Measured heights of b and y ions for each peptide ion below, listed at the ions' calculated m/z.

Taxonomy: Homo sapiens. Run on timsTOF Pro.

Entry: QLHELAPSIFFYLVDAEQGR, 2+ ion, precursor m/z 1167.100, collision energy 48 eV
[508.251:81] = b4
[560.279:68] = y5
[621.336:100] = b5
[692.373:50] = b6
[774.374:17] = y7
[1197.590:43] = y10

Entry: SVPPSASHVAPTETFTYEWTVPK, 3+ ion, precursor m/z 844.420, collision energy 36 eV
[444.282:40] = y4
[630.361:32] = y5
[759.404:31] = y6
[799.891:41] = y13++
[835.409:45] = y14++
[884.943:100] = y15++
[922.467:25] = y7
[953.473:37] = y16++
[996.989:41] = y17++
[1023.515:22] = y8
[1076.023:55] = y19++
[1124.550:28] = y20++
[1170.583:22] = y9
[1173.076:21] = y21++
[1271.631:24] = y10
[1598.774:23] = y13

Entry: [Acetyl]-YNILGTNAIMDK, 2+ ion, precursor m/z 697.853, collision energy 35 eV
[433.208:44] = b3
[546.292:17] = b4
[603.314:27] = b5
[792.392:30] = y7
[849.413:100] = y8
[962.498:32] = y9
[1248.593:15] = b11

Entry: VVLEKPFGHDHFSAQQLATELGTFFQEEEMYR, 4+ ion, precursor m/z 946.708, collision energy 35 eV
[338.182:49] = y2
[441.271:86] = b4
[469.223:83] = y3
[492.708:80] = y7++
[598.265:33] = y4
[639.777:73] = y9++
[718.811:18] = y11++
[727.308:68] = y5
[775.353:60] = y12++
[813.487:60] = b7
[856.351:70] = y6
[910.958:100] = b16++
[984.409:74] = y7
[1003.018:39] = b18++
[1007.567:44] = b9
[1053.542:84] = b19++
[1118.063:64] = b20++
[1122.594:33] = b10
[1131.478:60] = y8
[1174.605:88] = b21++
[1203.116:54] = b22++
[1278.546:43] = y9
[1379.594:49] = y10
[1436.615:9] = y11

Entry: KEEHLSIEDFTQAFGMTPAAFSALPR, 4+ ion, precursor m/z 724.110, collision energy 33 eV
[385.256:62] = y3
[456.293:91] = y4
[465.264:93] = y9++
[515.788:84] = y10++
[543.325:82] = y5
[637.330:60] = b5
[665.320:91] = b11++
[690.393:96] = y6
[724.362:54] = b6
[729.349:93] = b12++
[832.468:62] = y8
[866.912:52] = b15++
[929.520:47] = y9
[932.433:98] = b16++
[982.957:85] = b17++
[1030.568:100] = y10
[1067.001:43] = b19++
[1081.516:56] = b9
[1102.520:100] = b20++
[1228.584:16] = b10

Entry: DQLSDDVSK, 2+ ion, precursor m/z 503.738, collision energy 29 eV
[244.093:100] = b2
[448.240:38] = y4
[563.267:48] = y5
[650.299:50] = y6
[763.383:43] = y7

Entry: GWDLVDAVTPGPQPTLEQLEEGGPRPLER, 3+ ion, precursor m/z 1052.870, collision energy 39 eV
[359.135:42] = b3
[472.219:35] = b4
[571.287:57] = b5
[686.314:44] = b6
[690.865:30] = y12++
[757.352:53] = b7
[856.420:41] = b8
[910.979:78] = y16++
[957.468:43] = b9
[1010.538:37] = y9
[1023.534:91] = y18++
[1052.045:79] = y19++
[1054.520:45] = b10
[1100.572:100] = y20++
[1111.542:39] = b11
[1151.095:85] = y21++
[1200.630:49] = y22++
[1236.148:47] = y23++
[1252.664:6] = y11
[1293.661:35] = y24++
[1343.196:72] = y25++
[1399.738:60] = y26++

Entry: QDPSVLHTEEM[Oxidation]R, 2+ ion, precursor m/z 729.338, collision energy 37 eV
[244.093:63] = b2
[428.178:63] = b4
[451.197:90] = y3
[527.246:59] = b5
[580.240:46] = y4
[640.330:100] = b6
[681.287:7] = y5
[777.389:54] = b7
[818.346:85] = y6
[931.430:51] = y7
[1007.479:73] = b9
[1030.499:66] = y8
[1214.583:26] = y10